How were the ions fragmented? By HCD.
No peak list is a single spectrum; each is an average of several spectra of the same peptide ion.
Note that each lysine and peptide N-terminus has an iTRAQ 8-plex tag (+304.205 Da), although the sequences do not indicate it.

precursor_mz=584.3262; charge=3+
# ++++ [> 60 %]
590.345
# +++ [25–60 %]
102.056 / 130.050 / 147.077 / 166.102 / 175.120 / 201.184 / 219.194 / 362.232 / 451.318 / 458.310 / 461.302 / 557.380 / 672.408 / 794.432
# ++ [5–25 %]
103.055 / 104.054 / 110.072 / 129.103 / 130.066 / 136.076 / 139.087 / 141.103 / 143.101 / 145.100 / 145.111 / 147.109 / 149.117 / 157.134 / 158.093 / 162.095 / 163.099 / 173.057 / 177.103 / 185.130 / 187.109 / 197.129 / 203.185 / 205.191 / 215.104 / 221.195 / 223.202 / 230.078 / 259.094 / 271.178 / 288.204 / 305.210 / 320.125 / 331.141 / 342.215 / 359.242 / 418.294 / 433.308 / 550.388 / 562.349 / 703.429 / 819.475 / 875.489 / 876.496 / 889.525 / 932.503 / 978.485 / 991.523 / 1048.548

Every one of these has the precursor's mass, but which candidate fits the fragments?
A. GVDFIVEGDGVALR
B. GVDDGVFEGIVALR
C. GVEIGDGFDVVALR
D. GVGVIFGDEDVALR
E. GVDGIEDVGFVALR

GVEIGDGFDVVALR, labeled C.

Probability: 99%
Fragment assignments:
| m/z | ion |
|---|---|
| 102.06 | immonium E |
| 157.13 | internal AL-CO |
| 158.09 | y1-NH3 |
| 173.06 | internal GD |
| 175.12 | y1 |
| 185.13 | internal AL |
| 187.11 | internal DV-CO |
| 215.10 | internal DV |
| 230.08 | internal GDG |
| 271.18 | y2-NH3 |
| 288.20 | y2 |
| 305.21 | tag ion |
| 320.13 | internal DGF |
| 342.22 | y3-NH3 |
| 359.24 | y3 |
| 362.23 | b1 |
| 433.31 | a2 |
| 458.31 | y4 |
| 461.30 | b2 |
| 557.38 | y5 |
| 562.35 | a3 |
| 590.35 | b3 |
| 672.41 | y6 |
| 703.43 | b4 |
| 819.48 | y7 |
| 875.49 | b6 |
| 876.50 | y8 |
| 932.50 | b7 |
| 991.52 | y9 |
| 1048.55 | y10 |